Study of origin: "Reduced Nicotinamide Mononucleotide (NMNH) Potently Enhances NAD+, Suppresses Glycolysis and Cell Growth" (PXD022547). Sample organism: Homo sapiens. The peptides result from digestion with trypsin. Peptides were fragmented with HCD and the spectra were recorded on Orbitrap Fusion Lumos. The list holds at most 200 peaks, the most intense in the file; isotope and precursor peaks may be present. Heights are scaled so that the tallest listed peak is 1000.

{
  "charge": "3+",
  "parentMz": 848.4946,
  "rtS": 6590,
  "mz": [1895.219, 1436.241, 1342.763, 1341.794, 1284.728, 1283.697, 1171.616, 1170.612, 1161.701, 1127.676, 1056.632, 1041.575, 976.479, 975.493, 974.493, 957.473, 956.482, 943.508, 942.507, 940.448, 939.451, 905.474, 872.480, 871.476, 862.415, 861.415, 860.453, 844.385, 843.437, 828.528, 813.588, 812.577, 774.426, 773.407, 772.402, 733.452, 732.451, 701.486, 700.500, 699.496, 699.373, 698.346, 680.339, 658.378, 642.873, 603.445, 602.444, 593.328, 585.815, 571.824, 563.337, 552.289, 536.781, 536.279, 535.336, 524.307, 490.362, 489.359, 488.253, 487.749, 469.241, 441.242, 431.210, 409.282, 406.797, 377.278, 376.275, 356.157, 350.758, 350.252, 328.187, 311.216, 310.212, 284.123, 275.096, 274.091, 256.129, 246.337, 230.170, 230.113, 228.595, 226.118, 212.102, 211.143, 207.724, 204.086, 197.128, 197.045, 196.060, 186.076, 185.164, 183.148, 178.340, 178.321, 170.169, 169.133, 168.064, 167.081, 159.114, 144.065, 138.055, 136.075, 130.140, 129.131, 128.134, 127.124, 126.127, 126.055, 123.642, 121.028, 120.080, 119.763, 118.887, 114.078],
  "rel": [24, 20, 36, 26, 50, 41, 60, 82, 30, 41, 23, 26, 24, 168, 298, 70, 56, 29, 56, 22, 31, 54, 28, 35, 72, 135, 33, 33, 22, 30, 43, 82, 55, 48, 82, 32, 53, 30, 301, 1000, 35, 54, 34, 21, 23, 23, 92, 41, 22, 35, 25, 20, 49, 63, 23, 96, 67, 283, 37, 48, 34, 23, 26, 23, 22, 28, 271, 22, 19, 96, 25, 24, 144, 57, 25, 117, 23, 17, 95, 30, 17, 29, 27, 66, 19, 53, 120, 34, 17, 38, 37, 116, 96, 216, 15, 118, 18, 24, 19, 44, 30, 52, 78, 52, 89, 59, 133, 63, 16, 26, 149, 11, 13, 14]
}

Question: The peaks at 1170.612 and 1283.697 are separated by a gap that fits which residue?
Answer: The gap amounts to 113.085; the matching residue is leucine or isoleucine (L/I) at residue mass 113.084.

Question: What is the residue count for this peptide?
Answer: 21 residues in total.

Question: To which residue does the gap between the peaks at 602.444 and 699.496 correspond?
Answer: Here the gap is 97.052, a match for proline (P) with its residue mass of 97.053.

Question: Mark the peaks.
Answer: 120.08 immonium F | 126.13 reporter | 127.12 reporter | 128.13 reporter | 129.13 reporter | 130.14 reporter | 136.08 immonium Y | 169.13 internal PV-28 | 183.15 internal IP-28 | 197.13 internal PV | 211.14 internal IP | 212.10 b2 | 230.11 internal TQ | 230.17 tag ion | 310.21 internal IPV | 311.22 internal IPV iso1 | 328.19 internal LVD | 350.25 y4^2+ | 356.16 b4 | 376.28 y1 | 377.28 y1 iso1 | 406.80 y5^2+ | 409.28 internal PVLV | 441.24 a5 | 469.24 b5 | 489.36 y2 | 490.36 y2 iso1 | 524.31 internal PVLVD | 602.44 y3 | 603.45 y3 iso1 | 680.34 b7-18 | 698.35 b7 | 699.50 y4 | 700.50 y4 iso1 | 812.58 y5 | 844.39 b8-17 | 861.42 b8 | 862.42 b8 iso1 | 956.48 b9-18 | 957.47 b9-17 | 974.49 b9 | 975.49 b9 iso1 | 1161.70 y8 | 1170.61 b11 | 1171.62 b11 iso1 | 1283.70 b12

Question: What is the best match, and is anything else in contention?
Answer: NPSGLTQYIPVLVDSFLPLLK(tmt)
Probability correct: 99%

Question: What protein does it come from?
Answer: Stalled ribosome sensor GCN1 (GCN1, Q92616), residues 869 to 889.

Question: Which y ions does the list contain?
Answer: y1, y2, y3, y4, y5 and y8.